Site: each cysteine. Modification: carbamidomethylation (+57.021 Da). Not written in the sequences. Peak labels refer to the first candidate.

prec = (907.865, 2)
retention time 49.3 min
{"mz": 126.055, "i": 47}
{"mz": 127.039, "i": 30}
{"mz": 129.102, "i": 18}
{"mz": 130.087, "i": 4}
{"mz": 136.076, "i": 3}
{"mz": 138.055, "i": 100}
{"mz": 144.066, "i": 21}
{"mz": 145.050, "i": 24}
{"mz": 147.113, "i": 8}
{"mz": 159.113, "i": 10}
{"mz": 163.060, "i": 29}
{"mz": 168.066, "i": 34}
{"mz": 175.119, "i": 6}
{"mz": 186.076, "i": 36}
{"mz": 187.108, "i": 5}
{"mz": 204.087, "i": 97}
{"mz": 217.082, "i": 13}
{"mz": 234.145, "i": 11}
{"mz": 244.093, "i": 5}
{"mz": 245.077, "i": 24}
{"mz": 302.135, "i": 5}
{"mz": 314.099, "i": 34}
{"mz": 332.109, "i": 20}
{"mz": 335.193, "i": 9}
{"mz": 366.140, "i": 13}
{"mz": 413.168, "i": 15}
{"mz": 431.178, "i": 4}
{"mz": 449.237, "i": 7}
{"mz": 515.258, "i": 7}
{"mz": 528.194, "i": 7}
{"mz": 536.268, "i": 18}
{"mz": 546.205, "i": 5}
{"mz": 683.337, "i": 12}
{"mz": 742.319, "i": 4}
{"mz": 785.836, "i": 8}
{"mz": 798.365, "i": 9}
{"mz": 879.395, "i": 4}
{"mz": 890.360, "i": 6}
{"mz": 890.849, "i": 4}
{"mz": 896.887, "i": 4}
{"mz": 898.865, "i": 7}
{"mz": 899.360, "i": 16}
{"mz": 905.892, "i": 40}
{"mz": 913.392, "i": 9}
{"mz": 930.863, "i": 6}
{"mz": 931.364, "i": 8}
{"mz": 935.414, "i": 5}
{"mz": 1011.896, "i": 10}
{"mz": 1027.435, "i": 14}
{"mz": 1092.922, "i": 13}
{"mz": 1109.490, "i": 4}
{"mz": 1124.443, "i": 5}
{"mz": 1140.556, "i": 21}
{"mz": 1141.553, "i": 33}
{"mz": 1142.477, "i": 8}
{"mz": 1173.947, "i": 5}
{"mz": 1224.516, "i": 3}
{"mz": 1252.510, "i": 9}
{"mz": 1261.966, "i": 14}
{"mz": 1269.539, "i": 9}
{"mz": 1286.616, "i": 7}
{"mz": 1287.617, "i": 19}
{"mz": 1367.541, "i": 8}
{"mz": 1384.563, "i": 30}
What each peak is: 147.113 is y1 +K, 234.145 is y2 +S, 335.193 is y3 +T, 449.237 is y4 +N, 536.268 is y5 +S, 683.337 is y6 +F, 798.365 is y7 +D, 913.392 is y8 +D, 1027.435 is y9 +N, 1269.539 is y11 +QN, 1384.563 is y12 +D, 742.319 is y13^2 +V, 785.836 is y14^2 +S, 245.077 is b2 +DE, 332.109 is b3 +S, 431.178 is b4 +V, 546.205 is b5 +D, 129.102 is y1-18, 130.087 is y1-17, 1124.443 is y10-17, 1252.510 is y11-17, 1367.541 is y12-17, 314.099 is b3-18, 413.168 is b4-18, 528.194 is b5-18, 217.082 is a2, 898.865 is prec-18^2, 899.360 is prec-17^2, 302.135 is int(SVD)
Call: DESVDQNNDDFSNTSK
Confidence in the match: 0.99
Explained intensity: 34%; Bond coverage: 13 of 15; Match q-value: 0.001; Measured neutral mass: 1813.715 Da; Residues the ladder does not order: D1-E2, Q6-N7

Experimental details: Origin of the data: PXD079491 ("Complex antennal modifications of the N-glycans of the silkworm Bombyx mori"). Sample origin: Bombyx mori. Silkworm proteins, HILIC-enriched and trypsin-digested in solution (or gel bands in-gel digested), run on an Ultimate 3000 nano-HPLC with PepMap precolumn and a Q Exactive HF by LC-MS/MS. Sample details: extract: HILIC glycopeptide enrichment, trypsin in-solution digest. The peptides result from digestion with trypsin. Peptides were fragmented with HCD and the spectra were recorded on Q Exactive HF.